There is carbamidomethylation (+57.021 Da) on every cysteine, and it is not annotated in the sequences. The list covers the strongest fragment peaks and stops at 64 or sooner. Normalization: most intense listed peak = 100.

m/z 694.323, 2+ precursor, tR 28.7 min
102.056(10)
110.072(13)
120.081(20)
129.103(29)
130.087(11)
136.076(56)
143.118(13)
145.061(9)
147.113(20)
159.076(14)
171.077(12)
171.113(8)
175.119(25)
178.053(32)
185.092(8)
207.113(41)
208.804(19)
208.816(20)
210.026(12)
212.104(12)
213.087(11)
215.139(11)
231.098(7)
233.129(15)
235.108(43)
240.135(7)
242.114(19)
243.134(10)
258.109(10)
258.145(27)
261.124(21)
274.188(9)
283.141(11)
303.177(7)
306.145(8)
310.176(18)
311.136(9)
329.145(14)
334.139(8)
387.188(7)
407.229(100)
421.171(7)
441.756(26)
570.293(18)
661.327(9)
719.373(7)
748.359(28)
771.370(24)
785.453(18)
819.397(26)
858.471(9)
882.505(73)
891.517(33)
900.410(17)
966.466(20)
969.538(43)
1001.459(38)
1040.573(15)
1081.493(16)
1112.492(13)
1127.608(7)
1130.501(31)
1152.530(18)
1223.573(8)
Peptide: SGIETESNYPYK (very strong, 99%)
Modifications: none
Calculated monoisotopic mass: 1386.6303 Da
Explained intensity: 35%
Bonds covered: 9 of 11
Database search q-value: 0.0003
Precursor neutral mass: 1386.631 Da
Order not shown by the fragments: S1-G2, S7-N8
Explained peaks: 147.113 is y1 | 310.176 is y2 | 407.229 is y3 | 570.293 is y4 | 771.370 is y6 | 900.410 is y7 | 1001.459 is y8 | 1130.501 is y9 | 145.061 is b2 | 258.145 is b3 | 387.188 is b4 | 129.103 is y1-18 | 130.087 is y1-17 | 1112.492 is y9-18 | 240.135 is b3-18 | 102.056 is Imm-E | 136.076 is Imm-Y

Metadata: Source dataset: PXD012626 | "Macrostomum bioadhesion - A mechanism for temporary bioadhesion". Source organism: Macrostomum lignano. The sample: strain: DV1; material: tail tissue; extract: deglycosylated. Protease: trypsin. MS2 spectra: HCD, acquired on Q Exactive.